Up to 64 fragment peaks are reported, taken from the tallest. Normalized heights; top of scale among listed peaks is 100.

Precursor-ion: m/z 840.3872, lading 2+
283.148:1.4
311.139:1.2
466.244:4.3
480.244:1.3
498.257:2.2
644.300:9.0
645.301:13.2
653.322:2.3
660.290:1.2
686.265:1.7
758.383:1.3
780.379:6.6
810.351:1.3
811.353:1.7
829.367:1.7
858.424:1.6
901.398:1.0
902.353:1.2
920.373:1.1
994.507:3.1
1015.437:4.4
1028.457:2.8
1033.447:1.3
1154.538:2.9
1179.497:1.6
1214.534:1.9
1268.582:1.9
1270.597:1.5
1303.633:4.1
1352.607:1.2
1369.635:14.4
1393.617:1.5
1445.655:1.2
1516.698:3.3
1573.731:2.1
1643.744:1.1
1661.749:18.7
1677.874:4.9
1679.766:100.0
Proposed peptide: YFTNC(cam)K(hib)QWYQR
Probability: 0.90
Modifications: carbamidomethylation on C5 and hydroxyisobutyrylation on K6
Molecular formula: C77H106N20O21S
Precursor mass error: +2.2 ppm
Explained intensity: 64%
Bonds covered: 8 of 10
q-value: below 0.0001
Species: Mus musculus
Fragment matches: prec 1679.766; y9 1369.635; y5 780.379; y3 466.244; y10 1516.698; y6 994.507; y7 1154.538; b7 1028.457; b8 1214.534; y8 1268.582; b5 686.265; a2 283.148; b2 311.139; y9-NH3 1352.607

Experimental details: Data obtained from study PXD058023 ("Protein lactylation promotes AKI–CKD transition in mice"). The biological source of the sample is Mus musculus. The sample: material: kidney. Proteolysis: trypsin. The instrument was timsTOF Pro. Fragments with a clear isotope pattern were recalculated as singly charged ions.